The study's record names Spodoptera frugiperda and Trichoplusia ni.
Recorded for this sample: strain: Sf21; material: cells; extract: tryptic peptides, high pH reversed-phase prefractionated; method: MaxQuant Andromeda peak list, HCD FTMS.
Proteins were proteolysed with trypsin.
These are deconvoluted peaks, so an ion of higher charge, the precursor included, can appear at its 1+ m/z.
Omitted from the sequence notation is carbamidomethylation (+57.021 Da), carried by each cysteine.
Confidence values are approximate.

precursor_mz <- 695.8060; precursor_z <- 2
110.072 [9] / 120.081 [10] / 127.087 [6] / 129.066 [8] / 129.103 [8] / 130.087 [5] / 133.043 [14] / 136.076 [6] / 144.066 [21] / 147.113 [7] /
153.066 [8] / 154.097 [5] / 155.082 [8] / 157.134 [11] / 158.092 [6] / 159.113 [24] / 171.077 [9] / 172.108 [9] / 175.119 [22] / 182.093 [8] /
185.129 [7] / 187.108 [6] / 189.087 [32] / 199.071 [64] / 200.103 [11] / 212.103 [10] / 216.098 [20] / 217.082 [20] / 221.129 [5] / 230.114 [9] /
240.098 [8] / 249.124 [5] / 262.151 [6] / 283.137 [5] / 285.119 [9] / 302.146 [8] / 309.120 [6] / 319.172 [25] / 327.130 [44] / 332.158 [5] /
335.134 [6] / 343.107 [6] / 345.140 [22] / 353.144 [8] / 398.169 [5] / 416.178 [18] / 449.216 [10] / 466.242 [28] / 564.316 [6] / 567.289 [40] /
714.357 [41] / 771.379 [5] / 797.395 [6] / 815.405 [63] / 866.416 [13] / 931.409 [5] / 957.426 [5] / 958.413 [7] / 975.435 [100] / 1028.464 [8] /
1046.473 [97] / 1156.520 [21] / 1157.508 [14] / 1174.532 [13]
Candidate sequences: {"DTQACTFTFGSR": "99%"}
PTMs: only the fixed ones; Molecular formula: C58H87N17O21S; Monoisotopic mass: 1389.5983 Da; Intensity explained: 76%; Bond coverage: 10 of 11; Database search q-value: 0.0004
Peak assignments: 120.08 (immonium F) | 133.04 (immonium C(cam)) | 158.09 (y1-NH3) | 172.11 (internal QA-CO) | 175.12 (y1) | 189.09 (a2) | 199.07 (b2-H2O) | 200.10 (internal QA) | 212.10 (internal TQ-H2O) | 217.08 (b2) | 221.13 (internal TF-CO) | 230.11 (internal TQ) | 249.12 (internal TF) | 262.15 (y2) | 302.15 (y3-NH3) | 319.17 (y3) | 327.13 (b3-H2O) | 345.14 (b3) | 398.17 (b4-H2O) | 416.18 (b4) | 449.22 (y4-NH3) | 466.24 (y4) | 567.29 (y5) | 714.36 (y6) | 797.40 (y7-H2O) | 815.41 (y7) | 957.43 (y8-H2O) | 958.41 (y8-NH3) | 975.44 (y8) | 1028.46 (y9-H2O) | 1046.47 (y9) | 1156.52 (y10-H2O) | 1157.51 (y10-NH3) | 1174.53 (y10)